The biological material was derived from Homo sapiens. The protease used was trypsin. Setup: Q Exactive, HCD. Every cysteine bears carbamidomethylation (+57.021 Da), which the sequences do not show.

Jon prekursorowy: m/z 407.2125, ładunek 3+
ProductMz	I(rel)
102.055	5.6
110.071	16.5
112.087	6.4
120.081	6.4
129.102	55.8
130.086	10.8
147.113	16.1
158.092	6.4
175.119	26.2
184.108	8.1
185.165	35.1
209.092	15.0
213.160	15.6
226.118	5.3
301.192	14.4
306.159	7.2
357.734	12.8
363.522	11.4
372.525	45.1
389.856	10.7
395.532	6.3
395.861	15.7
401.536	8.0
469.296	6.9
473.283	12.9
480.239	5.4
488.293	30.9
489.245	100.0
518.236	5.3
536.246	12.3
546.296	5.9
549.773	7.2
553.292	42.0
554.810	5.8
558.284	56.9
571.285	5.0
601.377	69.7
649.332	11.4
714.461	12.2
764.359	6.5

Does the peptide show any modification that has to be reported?
No, none.

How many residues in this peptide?
Length: 10 residues.

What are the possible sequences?
#1 NKGRDLETMR	very high

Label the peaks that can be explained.
y8 2+ 489.25
y9 2+ 553.29
y1 175.12
y4 536.25
y5 649.33
precursor-NH3 3+ 401.54
y2 306.16
y6 764.36
y1-NH3 158.09
imm R-NH3 112.09
imm E 102.06
y8-H2O 2+ 480.24
y4-H2O 518.24
b2-NH3 226.12